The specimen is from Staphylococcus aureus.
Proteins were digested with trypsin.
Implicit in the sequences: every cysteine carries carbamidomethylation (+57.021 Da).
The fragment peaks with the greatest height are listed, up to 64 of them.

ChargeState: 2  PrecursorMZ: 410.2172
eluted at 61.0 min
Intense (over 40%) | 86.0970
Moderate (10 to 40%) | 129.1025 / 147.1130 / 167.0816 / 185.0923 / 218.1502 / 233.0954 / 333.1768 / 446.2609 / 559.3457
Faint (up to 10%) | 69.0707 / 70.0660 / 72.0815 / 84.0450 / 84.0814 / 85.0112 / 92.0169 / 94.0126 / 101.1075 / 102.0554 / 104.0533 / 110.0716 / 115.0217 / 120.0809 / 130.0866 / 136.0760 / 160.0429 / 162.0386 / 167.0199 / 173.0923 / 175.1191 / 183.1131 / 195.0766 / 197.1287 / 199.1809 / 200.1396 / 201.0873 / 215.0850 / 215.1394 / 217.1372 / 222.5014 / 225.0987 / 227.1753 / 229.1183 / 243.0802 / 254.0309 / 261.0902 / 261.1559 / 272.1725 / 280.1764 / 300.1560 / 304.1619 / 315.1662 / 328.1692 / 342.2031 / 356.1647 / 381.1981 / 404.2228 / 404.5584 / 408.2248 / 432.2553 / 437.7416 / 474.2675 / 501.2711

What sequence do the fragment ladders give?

At charge 2+, a precursor m/z of 410.2172 gives a neutral mass of 818.420 Da.

In the y series, reading runs from the C-terminus and begins at water plus a proton (19.018):
y1 147.1130: +128.0952 = K
y2 218.1502: +71.0372 = A
y3 333.1768: +115.0266 = D
y4 446.2609: +113.0841 = L/I
y5 559.3457: +113.0848 = L/I
Step from the final y ion to the whole peptide (MH+): 260.08 = a gap that could be E + M

These singly charged ions give only part of the sequence: (260.08 Da)LLDAK. Leu and Ile weigh the same, so both are written L.

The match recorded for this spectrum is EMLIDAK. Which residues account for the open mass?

EM accounts for the 260.08 gap (calc. 260.083).
Calculated mass 818.421 Da; observed 818.420 Da.

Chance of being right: 99%
What each peak is: imm E-H2O 84.0450, imm K-NH3 84.0814, imm L/I 86.0970, imm K 101.1075, a1 102.0554, imm M 104.0533, y1-H2O 129.1025, y1-NH3 130.0866, y1 147.1130, internal LI-CO 199.1809, y2-H2O 200.1396, y2 218.1502, internal LI 227.1753, internal ID 229.1183, a2 233.0954, b2-H2O 243.0802, b2 261.0902, y5++ 280.1764, internal IDA 300.1560, y3-H2O 315.1662, y3 333.1768, internal LID 342.2031, b3-H2O 356.1647, y4 446.2609, y5 559.3457